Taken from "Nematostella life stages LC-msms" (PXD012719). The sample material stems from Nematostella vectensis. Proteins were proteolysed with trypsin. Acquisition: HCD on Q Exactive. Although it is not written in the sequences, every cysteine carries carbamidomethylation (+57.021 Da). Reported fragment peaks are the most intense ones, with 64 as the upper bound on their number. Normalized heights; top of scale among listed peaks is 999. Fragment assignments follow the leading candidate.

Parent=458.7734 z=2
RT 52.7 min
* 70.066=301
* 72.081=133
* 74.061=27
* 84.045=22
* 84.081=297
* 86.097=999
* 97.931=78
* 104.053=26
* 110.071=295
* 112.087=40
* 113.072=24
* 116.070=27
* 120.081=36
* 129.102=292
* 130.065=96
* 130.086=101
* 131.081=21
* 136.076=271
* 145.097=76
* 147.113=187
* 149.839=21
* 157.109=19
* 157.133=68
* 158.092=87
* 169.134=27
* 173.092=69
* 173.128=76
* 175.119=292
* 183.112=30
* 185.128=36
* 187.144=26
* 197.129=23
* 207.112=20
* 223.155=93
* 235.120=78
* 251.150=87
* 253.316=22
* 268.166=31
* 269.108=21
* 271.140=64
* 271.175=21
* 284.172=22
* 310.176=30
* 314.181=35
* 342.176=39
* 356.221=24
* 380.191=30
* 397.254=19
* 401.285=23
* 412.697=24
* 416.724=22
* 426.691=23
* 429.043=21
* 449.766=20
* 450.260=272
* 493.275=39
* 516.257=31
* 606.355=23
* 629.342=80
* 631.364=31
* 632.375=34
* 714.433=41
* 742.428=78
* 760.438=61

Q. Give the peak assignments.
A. 72.08 [imm(V)], 84.05 [imm(E-H2O)], 86.10 [imm(L/I)], 104.05 [imm(M)], 112.09 [imm(R-NH3)], 157.11 [y1-H2O], 158.09 [y1-NH3], 175.12 [y1], 271.18 [y2-NH3], 401.29 [y3], 449.77 [prec-H2O++], 450.26 [prec-NH3++], 516.26 [b4], 629.34 [b5], 714.43 [a6], 742.43 [b6], 760.44 [y6]

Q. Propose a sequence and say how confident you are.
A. RVMELLR
Confidence: 85%
Could also be: other - 15%

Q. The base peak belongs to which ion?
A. mz=86.097; ion=imm(L/I); description=the immonium ion of leucine or isoleucine

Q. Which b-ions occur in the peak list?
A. b4, b5 and b6.